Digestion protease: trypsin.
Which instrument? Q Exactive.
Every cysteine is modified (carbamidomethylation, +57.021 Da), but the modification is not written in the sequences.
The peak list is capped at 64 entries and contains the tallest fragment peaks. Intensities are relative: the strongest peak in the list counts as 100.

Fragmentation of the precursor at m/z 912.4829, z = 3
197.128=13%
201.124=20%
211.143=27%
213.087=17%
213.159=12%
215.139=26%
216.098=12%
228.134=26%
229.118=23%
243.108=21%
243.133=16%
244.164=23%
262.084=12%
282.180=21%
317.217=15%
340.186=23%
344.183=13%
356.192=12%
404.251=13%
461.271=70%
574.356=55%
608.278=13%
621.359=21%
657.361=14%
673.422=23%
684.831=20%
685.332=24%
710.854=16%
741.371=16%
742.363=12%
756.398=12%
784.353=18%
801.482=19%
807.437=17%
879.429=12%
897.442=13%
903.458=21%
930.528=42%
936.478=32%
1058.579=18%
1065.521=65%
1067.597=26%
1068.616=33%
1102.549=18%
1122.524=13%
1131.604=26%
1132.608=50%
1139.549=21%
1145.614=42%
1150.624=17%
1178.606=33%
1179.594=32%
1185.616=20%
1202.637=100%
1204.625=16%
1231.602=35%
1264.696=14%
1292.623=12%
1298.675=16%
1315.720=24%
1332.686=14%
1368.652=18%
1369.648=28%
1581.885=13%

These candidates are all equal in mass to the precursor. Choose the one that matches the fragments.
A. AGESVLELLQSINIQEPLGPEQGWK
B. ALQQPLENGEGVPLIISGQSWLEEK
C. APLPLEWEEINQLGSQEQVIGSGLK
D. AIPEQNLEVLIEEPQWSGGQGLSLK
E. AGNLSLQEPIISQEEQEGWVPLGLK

Which one? C, APLPLEWEEINQLGSQEQVIGSGLK.

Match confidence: 99%
Interpreted peaks:
internal PL: 211.14
internal VI: 213.16
internal LE-CO: 215.14
internal SQ: 216.10
internal IN: 228.13
internal NQ: 243.11
internal LE: 243.13
b3: 282.18
y3: 317.22
internal PLE: 340.19
internal INQ: 356.19
y4: 404.25
y5: 461.27
y6: 574.36
b6: 621.36
y7: 673.42
internal PLEWEE: 784.35
y8: 801.48
b7: 807.44
y9: 930.53
b8: 936.48
y10: 1058.58
b9: 1065.52
y11: 1145.61
b10: 1178.61
y12-NH3: 1185.62
y12: 1202.64
y13: 1315.72
y24^2+: 1332.69